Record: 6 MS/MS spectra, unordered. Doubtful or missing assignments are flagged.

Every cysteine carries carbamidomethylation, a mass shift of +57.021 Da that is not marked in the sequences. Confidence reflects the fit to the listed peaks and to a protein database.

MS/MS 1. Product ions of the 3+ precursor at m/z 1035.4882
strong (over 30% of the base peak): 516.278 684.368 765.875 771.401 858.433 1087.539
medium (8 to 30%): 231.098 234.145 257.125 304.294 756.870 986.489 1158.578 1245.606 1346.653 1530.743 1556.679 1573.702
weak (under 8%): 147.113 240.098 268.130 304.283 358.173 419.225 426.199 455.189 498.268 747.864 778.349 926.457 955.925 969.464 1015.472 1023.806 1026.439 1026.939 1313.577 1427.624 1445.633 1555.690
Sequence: TELKTEIKEEEDQPSTSATQSSPAPGQSK via the M+1 peak (0.50) / TELKTEIKEEEDQ[Deamidated]PSTSATQSSPAPGQSK (0.40)
Observed mass: 3103.443 Da (M+1 peak)
Fragment matches (top candidate): 147.11 y1; 231.10 b2; 234.15 y2; 419.23 y4; 498.27 y5-H2O; 516.28 y5; 684.37 y7; 756.87 y16-H2O(2+); 765.88 y16(2+); 771.40 y8; 858.43 y9; 969.46 y10-NH3; 986.49 y10; 1087.54 y11; 1158.58 y12; 1245.61 y13; 1346.65 y14; 1530.74 y16

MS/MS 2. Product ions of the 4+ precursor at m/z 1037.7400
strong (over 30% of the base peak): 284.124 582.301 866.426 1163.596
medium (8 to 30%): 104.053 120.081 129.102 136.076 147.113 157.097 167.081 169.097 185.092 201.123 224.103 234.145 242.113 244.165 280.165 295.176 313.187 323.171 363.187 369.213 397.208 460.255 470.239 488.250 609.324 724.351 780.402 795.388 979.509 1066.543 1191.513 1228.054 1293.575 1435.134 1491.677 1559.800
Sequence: CCEKPLLEKSHCIAEVENDEM[Oxidation]PADLPSLAADFVESK (0.90)
Chemical formula: C175H279N45O63S4 | Error: +10.0 ppm | Explained intensity: 74% | Observed mass: 4146.931 Da
Fragment matches: 104.05 imm M; 120.08 imm F; 129.10 y1-H2O; 147.11 y1; 157.10 int. PS-CO; 167.08 int. PS-H2O; 169.10 int. PA; 185.09 int. PS; 201.12 int. SL; 234.15 y2; 284.12 int. PAD; 363.19 y3; 369.21 int. PSLA; 397.21 int. PADL; 582.30 y11(2+); 609.32 y5; 724.35 y6; 780.40 y15(2+); 795.39 y7; 866.43 y8; 979.51 y9; 1066.54 y10; 1163.60 y11; 1559.80 y15

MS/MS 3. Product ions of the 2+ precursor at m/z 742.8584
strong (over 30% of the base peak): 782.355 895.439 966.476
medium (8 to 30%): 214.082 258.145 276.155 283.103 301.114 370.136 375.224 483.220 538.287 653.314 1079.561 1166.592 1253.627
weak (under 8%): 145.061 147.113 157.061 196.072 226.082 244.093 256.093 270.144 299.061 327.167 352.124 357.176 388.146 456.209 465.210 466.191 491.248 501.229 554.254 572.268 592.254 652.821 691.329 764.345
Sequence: GSSSSLALEDYVEK (0.99)
Chemical formula: C63H101N15O26 | Error: -1.3 ppm | Explained intensity: 78% | Observed mass: 1483.702 Da
Fragment matches: 145.06 b2; 147.11 y1; 214.08 b3-H2O; 258.15 y2-H2O; 276.16 y2; 301.11 b4-H2O; 375.22 y3; 388.15 b5-H2O; 501.23 b6-H2O; 538.29 y4; 572.27 b7-H2O; 653.31 y5; 764.35 y6-H2O; 782.36 y6; 895.44 y7; 966.48 y8; 1079.56 y9; 1166.59 y10; 1253.63 y11

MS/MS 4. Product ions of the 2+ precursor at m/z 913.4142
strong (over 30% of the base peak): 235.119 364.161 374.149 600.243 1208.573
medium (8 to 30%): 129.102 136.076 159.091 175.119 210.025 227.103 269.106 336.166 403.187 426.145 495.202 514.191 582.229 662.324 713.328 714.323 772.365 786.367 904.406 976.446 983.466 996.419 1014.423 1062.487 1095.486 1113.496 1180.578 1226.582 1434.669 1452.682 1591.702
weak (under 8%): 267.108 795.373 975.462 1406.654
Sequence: HPWDDISYVLPEHMS (0.99)
Chemical formula: C83H116N20O25S | Error: -0.1 ppm | Explained intensity: 85% | Observed mass: 1824.814 Da
Fragment matches: 136.08 imm Y; 159.09 imm W; 227.10 int. PE; 235.12 b2; 267.11 int. EH; 269.11 int. HM; 364.16 int. PEH; 374.15 y3; 403.19 b3-H2O; 495.20 int. PEHM; 514.19 int. PWDD; 582.23 y5-H2O; 600.24 y5; 662.32 b11(2+); 713.33 y6; 786.37 b13-H2O(2+); 795.37 b13(2+); 904.41 precursor-H2O(2+); 975.46 y8; 996.42 b8-H2O; 1014.42 b8; 1062.49 y9; 1095.49 b9-H2O; 1113.50 b9; 1208.57 b10-H2O; 1226.58 b10; 1434.67 b12-H2O; 1452.68 b12; 1591.70 y13

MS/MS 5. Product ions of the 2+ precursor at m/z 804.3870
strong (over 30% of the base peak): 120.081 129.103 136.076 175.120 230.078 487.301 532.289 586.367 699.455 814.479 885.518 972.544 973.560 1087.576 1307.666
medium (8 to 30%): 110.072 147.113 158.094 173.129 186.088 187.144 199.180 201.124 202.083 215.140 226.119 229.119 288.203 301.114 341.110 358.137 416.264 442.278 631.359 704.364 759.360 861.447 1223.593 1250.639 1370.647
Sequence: DNAGYDSADLVAQLR (0.99)
Chemical formula: C67H106N20O26 | Error: +0.5 ppm | Explained intensity: 66% | Observed mass: 1606.759 Da
Fragment matches: 136.08 imm Y; 158.09 y1-NH3; 175.12 y1; 186.09 int. NA; 201.12 int. DL-CO; 202.08 a2; 229.12 int. DL; 230.08 b2; 288.20 y2; 301.11 b3; 341.11 b4-NH3; 358.14 b4; 416.26 y3; 487.30 y4; 586.37 y5; 699.46 y6; 814.48 y7; 885.52 y8; 972.54 y9; 1087.58 y10; 1250.64 y11; 1307.67 y12

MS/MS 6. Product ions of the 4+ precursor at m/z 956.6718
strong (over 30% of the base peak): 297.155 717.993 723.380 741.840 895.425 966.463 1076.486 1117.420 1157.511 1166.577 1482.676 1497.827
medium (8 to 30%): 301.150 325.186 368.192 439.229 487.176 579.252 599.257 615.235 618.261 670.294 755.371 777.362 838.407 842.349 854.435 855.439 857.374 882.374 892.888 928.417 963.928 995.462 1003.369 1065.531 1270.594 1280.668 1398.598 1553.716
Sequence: GDQDAGACEVNPLACLPQAAACAPDLPAFSHGGFSHN via the M+1 peak (0.90)
Chemical formula: C161H240N48O55S3 | Explained intensity: 62% | Observed mass: 3822.658 Da (M+1 peak)
Fragment matches: 297.16 int. PQA; 325.19 int. NPL; 368.19 int. PQAA; 439.23 int. PQAAA; 487.18 b5; 579.25 y11(2+); 599.26 int. PQAAAC; 615.24 b7; 618.26 y6; 717.99 y21(3+); 741.84 y14(2+); 777.36 y15(2+); 842.35 y8; 857.37 y16(2+); 892.89 y17(2+); 928.42 y18(2+); 963.93 y19(2+); 1003.37 b10; 1076.49 y21(2+); 1117.42 b11; 1157.51 y11; 1270.59 y12; 1398.60 b14; 1482.68 y14; 1553.72 y15

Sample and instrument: The analysed material came from Homo sapiens. Fragmentation was done with HCD.